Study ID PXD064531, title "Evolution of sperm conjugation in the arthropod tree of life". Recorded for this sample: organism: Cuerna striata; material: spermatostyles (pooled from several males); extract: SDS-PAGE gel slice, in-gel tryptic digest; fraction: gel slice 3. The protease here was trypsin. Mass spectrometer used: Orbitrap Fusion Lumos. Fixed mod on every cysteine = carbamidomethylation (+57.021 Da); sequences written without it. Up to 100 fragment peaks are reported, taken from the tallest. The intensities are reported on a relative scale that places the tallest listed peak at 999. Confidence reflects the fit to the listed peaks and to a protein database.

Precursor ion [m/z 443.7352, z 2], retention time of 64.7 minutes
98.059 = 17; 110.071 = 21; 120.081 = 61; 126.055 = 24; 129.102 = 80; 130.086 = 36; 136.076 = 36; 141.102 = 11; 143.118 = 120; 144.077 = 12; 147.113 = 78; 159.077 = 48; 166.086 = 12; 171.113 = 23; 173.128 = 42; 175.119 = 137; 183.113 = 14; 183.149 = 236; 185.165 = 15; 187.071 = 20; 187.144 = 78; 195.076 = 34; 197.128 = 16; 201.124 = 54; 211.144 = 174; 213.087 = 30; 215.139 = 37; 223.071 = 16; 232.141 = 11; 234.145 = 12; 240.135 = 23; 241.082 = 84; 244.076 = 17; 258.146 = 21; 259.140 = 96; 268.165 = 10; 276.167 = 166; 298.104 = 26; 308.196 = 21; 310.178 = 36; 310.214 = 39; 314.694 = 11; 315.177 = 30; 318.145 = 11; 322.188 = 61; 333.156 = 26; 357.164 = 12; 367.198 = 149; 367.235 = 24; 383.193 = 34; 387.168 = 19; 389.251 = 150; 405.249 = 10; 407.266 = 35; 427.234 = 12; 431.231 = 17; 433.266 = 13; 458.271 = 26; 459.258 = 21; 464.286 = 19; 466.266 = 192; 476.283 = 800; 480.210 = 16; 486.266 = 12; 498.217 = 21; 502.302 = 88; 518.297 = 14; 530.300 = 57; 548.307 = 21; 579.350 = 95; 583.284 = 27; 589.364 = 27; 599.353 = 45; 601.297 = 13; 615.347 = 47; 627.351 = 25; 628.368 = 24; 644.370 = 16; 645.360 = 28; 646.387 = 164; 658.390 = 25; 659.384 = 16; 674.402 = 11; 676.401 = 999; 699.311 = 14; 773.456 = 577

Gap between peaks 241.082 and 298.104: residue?
A difference of 57.022 is observed; it matches glycine (G), residue mass 57.021.

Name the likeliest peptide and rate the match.
(pyro)-QEGLSITR 99%

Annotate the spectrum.
175.119 [y1], 276.167 [y2], 389.251 [y3], 476.283 [y4], 589.364 [y5], 646.387 [y6], 241.082 [b2], 298.104 [b3], 498.217 [b5], 259.140 [y2-NH3], 458.271 [y4-H2O], 459.258 [y4-NH3], 314.694 [y6-H2O 2+], 223.071 [b2-H2O], 480.210 [b5-H2O], 213.087 [a2], 240.135 [internal-GLS-H2O], 258.146 [internal-GLS]
Probably co-isolated: LPPLVGYK, 2+, precursor 443.77. Ions: 147.113 [y1], 211.144 [b2], 308.196 [b3], 310.178 [y2], 367.198 [y3], 466.266 [y4], 579.350 [y5], 676.401 [y6], 773.456 [y7]